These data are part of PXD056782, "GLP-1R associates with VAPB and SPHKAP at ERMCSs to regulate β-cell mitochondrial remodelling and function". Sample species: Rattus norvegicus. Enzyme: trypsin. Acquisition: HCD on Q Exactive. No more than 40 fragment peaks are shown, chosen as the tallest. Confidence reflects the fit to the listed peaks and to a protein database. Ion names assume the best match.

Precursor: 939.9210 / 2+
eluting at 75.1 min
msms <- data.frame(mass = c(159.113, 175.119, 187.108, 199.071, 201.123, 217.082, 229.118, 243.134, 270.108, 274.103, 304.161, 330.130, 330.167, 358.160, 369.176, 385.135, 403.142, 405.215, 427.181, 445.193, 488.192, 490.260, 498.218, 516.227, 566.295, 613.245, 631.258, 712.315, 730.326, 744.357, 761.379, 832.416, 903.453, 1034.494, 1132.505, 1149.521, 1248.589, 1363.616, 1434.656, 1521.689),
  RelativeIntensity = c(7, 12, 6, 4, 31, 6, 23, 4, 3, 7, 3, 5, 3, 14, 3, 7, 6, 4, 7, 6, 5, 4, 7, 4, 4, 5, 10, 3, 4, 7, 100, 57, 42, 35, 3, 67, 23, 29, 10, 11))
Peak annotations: y(7) 761.379, y(11) 1149.521, y(8) 832.416, y(9) 903.453, y(10) 1034.494, a(2) 201.123, y(13) 1363.616, b(2) 229.118, y(12) 1248.589, b(3) 358.160, y(1) 175.119, y(15) 1521.689, y(14) 1434.656, b(6) 631.258, int. SAD 274.103, b(4)-H2O 427.181, b(5)-H2O 498.218, int. SV-CO 159.113, y(7)-NH3 744.357, int. ES 217.082, int. SV 187.108, b(4) 445.193, b(6)-H2O 613.245, int. DVD 330.130, int. ES-H2O 199.071, int. LE 243.134, b(5) 516.227, y(4) 490.260, b(7) 730.326, b(7)-H2O 712.315, a(3) 330.167, y(2) 304.161, y(11)-NH3 1132.505
Putative peptide: DLESADVDMAAPSSSVER (firm)
Molecular formula: C75H123N21O33S
Mass error: -2.0 ppm
Share of listed intensity explained: 95%
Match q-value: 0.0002
From protein: Senataxin (Setx, A0A8I5ZYQ6)
Taxon: Rattus norvegicus
Precursor neutral mass: 1877.827 Da